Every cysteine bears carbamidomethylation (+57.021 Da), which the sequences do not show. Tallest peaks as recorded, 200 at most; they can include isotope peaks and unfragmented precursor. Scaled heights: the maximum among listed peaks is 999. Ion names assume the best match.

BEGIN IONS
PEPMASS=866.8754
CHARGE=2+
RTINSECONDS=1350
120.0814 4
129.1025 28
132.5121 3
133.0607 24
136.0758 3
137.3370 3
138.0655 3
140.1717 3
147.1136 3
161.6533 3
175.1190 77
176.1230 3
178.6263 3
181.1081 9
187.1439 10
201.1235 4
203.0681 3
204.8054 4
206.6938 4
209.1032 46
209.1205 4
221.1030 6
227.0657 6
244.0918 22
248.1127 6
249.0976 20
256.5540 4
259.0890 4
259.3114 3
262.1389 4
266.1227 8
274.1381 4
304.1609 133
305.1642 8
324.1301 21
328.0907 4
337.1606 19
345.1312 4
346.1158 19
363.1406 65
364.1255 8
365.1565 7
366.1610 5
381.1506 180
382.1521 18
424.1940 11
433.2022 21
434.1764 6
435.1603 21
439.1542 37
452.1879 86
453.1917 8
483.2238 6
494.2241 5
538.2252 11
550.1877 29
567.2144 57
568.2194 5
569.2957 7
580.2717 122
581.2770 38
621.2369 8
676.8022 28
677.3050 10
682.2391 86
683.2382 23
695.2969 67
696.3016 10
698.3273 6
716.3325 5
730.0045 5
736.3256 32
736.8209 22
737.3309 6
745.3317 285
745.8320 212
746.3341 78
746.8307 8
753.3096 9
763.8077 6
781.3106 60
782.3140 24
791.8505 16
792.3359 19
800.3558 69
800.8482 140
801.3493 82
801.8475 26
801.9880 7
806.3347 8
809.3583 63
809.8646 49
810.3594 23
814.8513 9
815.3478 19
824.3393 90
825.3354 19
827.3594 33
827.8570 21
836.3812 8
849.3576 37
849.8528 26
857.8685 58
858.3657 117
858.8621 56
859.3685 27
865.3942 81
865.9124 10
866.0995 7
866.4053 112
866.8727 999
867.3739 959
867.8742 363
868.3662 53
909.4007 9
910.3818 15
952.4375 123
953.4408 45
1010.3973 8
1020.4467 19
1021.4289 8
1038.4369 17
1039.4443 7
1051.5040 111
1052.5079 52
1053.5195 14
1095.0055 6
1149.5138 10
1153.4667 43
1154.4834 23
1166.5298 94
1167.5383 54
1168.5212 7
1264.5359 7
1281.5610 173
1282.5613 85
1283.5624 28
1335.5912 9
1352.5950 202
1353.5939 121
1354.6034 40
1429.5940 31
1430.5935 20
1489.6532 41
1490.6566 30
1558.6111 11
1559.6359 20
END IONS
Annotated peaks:
175.1190: y1 +R
304.1609: y2 +E
433.2022: y3 +E
580.2717: y4 +F
695.2969: y5 +D
824.3393: y6 +E
952.4375: y7 +K
1051.5040: y8 +V
1166.5298: y9 +D
1281.5610: y10 +D
1352.5950: y11 +A
676.8022: y11 2+
1489.6532: y12 +H
745.3317: y12 2+
809.3583: y13 2+ +Q
244.0918: b2 +DQ
381.1506: b3 +H
452.1879: b4 +A
567.2144: b5 +D
682.2391: b6 +D
781.3106: b7 +V
909.4007: b8 +K
1038.4369: b9 +E
1153.4667: b10 +D
1429.5940: b12 +FE
1558.6111: b13 +E
806.3347: y6-H2O
1149.5138: y9-NH3
1264.5359: y10-NH3
736.3256: y12-H2O 2+
800.3558: y13-H2O 2+
800.8482: y13-NH3 2+
227.0657: b2-NH3
363.1406: b3-H2O
364.1255: b3-NH3
434.1764: b4-H2O
435.1603: b4-NH3
550.1877: b5-NH3
1020.4467: b9-H2O
1021.4289: b9-NH3
424.1940: a4
753.3096: a7
857.8685: parent-H2O 2+
858.3657: parent-NH3 2+
866.8727: parent 2+
181.1081: HA-CO internal
209.1032: HA internal
266.1227: QH internal
324.1301: HAD internal
337.1606: QHA internal
439.1542: HADD internal
120.0814: imm F
176.1230: y1 isotope
305.1642: y2 isotope
382.1521: b3 isotope
453.1917: b4 isotope
568.2194: b5 isotope
581.2770: y4 isotope
677.3050: y11 2+ isotope
683.2382: b6 isotope
696.3016: y5 isotope
736.8209: y12-H2O 2+ isotope
745.8320: y12 2+ isotope
746.3341: y12 2+ 2nd isotope
746.8307: y12 2+ 3rd isotope
782.3140: b7 isotope
801.3493: y13-NH3 2+ isotope
801.8475: y13-NH3 2+ 2nd isotope
809.8646: y13 2+ isotope
810.3594: y13 2+ 2nd isotope
825.3354: y6 isotope
858.8621: parent-NH3 2+ isotope
859.3685: parent-NH3 2+ 2nd isotope
867.3739: parent 2+ isotope
867.8742: parent 2+ 2nd isotope
953.4408: y7 isotope
1039.4443: b9 isotope
1052.5079: y8 isotope
1053.5195: y8 2nd isotope
1167.5383: y9 isotope
1282.5613: y10 isotope
1283.5624: y10 2nd isotope
1353.5939: y11 isotope
1354.6034: y11 2nd isotope
1430.5935: b12 isotope
1490.6566: y12 isotope
Candidates:
- DQHADDVKEDFEER - 0.99
Chemical formula: C71H105N21O30 | Error: +1.5 ppm | Share of listed intensity explained: 89% | Protein match: Lethal(3)malignant brain tumor-like protein 3 (L3MBTL3, Q96JM7) | Precursor neutral mass: 1731.736 Da | Residues whose order the peaks leave open: none

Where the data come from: Taxonomy: Homo sapiens. Experimental condition: strain: LoVo. The proteins were cleaved with trypsin. MS/MS fragmentation: HCD.